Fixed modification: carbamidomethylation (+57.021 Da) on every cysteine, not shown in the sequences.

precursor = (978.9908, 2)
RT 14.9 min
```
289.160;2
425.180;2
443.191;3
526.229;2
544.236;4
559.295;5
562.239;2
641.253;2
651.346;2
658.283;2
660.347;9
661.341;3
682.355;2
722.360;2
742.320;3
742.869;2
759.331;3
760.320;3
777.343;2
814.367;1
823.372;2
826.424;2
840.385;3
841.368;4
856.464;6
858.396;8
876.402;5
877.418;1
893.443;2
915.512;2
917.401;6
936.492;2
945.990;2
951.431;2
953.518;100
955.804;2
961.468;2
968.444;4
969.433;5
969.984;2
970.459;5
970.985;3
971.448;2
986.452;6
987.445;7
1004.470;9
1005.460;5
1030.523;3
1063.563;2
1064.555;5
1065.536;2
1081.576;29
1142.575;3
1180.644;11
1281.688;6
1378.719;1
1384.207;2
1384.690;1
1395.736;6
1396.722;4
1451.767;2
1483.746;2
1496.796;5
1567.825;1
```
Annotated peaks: y6 559.30 | y7 660.35 | y9 856.46 | y10 953.52 | y11 1081.58 | y12 1180.64 | y13 1281.69 | y14 1395.74 | y15 1496.80 | y16 1567.83 | b7 562.24 | b9 777.34 | b10 876.40 | b11 1004.47 | y10-NH3 936.49 | y11-H2O 1063.56 | y11-NH3 1064.56 | y14-NH3 1378.72 | y17-NH3^2 826.42 | b6-H2O 443.19 | b7-H2O 544.24 | b8-H2O 658.28 | b9-H2O 759.33 | b9-NH3 760.32 | b10-H2O 858.40 | b11-H2O 986.45 | b11-NH3 987.45 | precursor-H2O^2 969.98 | precursor-NH3^2 970.46
Peptide: GSGSTATNTVQPPVTGGAAQR (0.99)
Calculated monoisotopic mass: 1955.9661 Da; Error: +0.5 ppm; Cleavages seen: 10 of 20; Protein match: DUF676 domain-containing protein (MXAN_3283, Q1D791); Neutral mass: 1955.967 Da; Order not shown by the fragments: G1-T5, P13-V14, G16-R21

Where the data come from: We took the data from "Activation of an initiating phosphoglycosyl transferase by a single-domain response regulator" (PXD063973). This one is from Myxococcus xanthus DK 1622. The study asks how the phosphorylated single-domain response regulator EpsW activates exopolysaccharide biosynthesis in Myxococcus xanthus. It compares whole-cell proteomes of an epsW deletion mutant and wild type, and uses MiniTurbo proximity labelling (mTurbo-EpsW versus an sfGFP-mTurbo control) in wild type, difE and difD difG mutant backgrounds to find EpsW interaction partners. Conditions of this sample: strain: DK1622 background; material: cells. The proteins were cleaved with trypsin. MS2 spectra: HCD, acquired on Orbitrap Exploris 480.